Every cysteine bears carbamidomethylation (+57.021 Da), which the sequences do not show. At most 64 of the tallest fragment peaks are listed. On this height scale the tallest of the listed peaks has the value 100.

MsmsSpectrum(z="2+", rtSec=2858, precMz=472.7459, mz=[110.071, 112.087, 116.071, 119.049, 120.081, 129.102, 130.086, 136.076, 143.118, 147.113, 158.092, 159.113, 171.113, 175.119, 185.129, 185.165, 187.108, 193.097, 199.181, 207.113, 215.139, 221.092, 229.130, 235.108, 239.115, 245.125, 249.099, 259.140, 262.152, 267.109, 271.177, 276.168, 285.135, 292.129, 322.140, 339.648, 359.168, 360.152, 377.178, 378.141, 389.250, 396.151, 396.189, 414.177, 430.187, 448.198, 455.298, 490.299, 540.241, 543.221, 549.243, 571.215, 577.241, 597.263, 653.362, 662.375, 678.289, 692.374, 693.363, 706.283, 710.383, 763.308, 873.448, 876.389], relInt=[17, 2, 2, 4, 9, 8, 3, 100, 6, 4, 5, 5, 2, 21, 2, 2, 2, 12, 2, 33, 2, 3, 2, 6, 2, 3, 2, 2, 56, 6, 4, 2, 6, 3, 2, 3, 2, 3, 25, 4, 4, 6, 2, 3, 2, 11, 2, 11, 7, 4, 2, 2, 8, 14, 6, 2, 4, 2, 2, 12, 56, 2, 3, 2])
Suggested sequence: AYGYTLTR (99%)
Chemical formula: C43H65N11O13 | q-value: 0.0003 | Protein: Aminotransferase class I/II-fold pyridoxal phosphate-dependent enzyme (GQ588_06330, A0A857DIH8) | Protein positions: 61-68 | Taxon: Dehalobacter restrictus | Observed mass: 943.477 Da | Stretches of unproven order: none
Ion assignments:
112.09 → imm. R-NH3
136.08 → imm. Y
158.09 → y_1-NH3
175.12 → y_1
193.10 → int YG-CO
207.11 → a_2
215.14 → int TL
221.09 → int YG
235.11 → b_2
259.14 → y_2-NH3
276.17 → y_2
292.13 → b_3
322.14 → int GYT
389.25 → y_3
490.30 → y_4
653.36 → y_5
692.37 → y_6-H2O
693.36 → y_6-NH3
710.38 → y_6
873.45 → y_7

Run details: Sample: Dehalobacter restrictus. The protease used was trypsin. Run on Orbitrap Exploris 480, fragmented with HCD.